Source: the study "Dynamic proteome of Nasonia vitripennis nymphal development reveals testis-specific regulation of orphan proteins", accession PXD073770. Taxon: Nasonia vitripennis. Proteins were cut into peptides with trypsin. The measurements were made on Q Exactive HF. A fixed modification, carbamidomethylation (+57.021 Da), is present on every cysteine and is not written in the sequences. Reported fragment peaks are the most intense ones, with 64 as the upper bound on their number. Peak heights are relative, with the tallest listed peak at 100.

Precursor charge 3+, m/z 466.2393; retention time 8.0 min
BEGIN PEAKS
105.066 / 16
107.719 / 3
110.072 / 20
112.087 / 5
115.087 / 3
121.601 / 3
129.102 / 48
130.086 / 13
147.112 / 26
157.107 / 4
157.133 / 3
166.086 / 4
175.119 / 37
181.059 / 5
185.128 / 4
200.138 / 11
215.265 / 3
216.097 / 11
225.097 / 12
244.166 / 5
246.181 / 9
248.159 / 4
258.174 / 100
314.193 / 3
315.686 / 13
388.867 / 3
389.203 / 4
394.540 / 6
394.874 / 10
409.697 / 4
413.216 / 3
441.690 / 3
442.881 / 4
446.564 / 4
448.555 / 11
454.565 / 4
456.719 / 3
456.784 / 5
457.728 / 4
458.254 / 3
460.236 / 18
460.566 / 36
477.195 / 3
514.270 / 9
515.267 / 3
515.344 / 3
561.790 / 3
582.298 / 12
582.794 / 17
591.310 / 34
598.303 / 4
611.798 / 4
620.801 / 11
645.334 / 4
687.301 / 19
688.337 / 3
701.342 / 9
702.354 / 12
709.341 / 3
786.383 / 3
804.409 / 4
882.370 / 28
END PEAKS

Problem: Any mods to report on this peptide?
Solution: No modifications to list.

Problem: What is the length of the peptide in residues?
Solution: The peptide has 11 residues.

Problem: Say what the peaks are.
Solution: [(175.119, "y1 +R"), (515.344, "y4 +ALR"), (258.174, "y4(2+)"), (315.686, "y5(2+) +D"), (458.254, "y7(2+) +RE"), (591.310, "y9(2+) +HE"), (394.540, "y9(3+)"), (216.097, "b2 +SQ"), (882.370, "b7"), (441.690, "b7(2+)"), (611.798, "b10(2+) +ALR"), (157.107, "y1-H2O"), (314.193, "y2-NH3"), (514.270, "y8-NH3(2+)"), (582.298, "y9-H2O(2+)"), (582.794, "y9-NH3(2+)"), (460.236, "parent-H2O(3+)"), (460.566, "parent-NH3(3+)"), (157.133, "int. AL-CO"), (185.128, "int. AL"), (110.072, "immonium H"), (112.087, "immonium R-NH3")]

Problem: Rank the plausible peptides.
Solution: SQHEREDALRR
Posterior probability: 99%
Other possibilities: nothing close